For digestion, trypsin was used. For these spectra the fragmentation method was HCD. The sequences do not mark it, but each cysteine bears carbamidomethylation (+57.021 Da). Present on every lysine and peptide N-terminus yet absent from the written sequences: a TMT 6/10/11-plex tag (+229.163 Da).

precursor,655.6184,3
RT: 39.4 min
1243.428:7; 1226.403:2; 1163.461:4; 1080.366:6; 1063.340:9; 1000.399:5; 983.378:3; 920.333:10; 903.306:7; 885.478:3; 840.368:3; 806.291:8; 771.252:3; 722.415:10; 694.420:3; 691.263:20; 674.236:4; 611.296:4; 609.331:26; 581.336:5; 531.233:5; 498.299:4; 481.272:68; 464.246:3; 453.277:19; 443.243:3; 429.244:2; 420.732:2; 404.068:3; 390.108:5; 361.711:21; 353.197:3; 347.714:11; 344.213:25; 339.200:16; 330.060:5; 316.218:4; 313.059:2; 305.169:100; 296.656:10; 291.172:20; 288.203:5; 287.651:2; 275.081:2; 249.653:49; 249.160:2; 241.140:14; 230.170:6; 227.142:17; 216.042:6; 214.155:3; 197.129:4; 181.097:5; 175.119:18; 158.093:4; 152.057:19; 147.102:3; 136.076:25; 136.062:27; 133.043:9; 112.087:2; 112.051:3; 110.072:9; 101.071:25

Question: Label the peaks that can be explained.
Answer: 175.119 -> y1, 288.203 -> y2, 531.233 -> y3, 691.263 -> y4, 806.291 -> y5, 920.333 -> y6, 1080.366 -> y7, 1243.428 -> y8, 344.213 -> b1, 481.272 -> b2, 241.140 -> b2^2, 609.331 -> b3, 305.169 -> b3^2, 722.415 -> b4, 361.711 -> b4^2, 885.478 -> b5, 443.243 -> b5^2, 158.093 -> y1-NH3, 674.236 -> y4-NH3, 903.306 -> y6-NH3, 1063.340 -> y7-NH3, 1226.403 -> y8-NH3, 464.246 -> b2-NH3, 296.656 -> b3-NH3^2, 353.197 -> b4-NH3^2, 316.218 -> a1, 453.277 -> a2, 581.336 -> a3, 694.420 -> a4, 275.081 -> int(CN), 390.108 -> int(CND), 404.068 -> int(CY[Phospho]), 101.071 -> Imm-Q, 110.072 -> Imm-H, 112.087 -> Imm-R-NH3, 133.043 -> Imm-C(cam), 136.076 -> Imm-Y, 216.042 -> Imm-Y(ph), 230.170 -> tag ion

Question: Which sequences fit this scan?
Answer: NHQLYCNDCY[Phospho]LR
ID confidence: 99%

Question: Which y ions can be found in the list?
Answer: y1, y2, y3, y4, y5, y6, y7 and y8.

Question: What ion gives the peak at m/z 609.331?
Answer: The peak at m/z 609.331 is the ion b3, which here means the first 3 residues (NHQ), charge 1+.

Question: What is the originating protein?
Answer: LIM domain only protein 7 (LMO7, Q8WWI1), residues 1663 to 1674.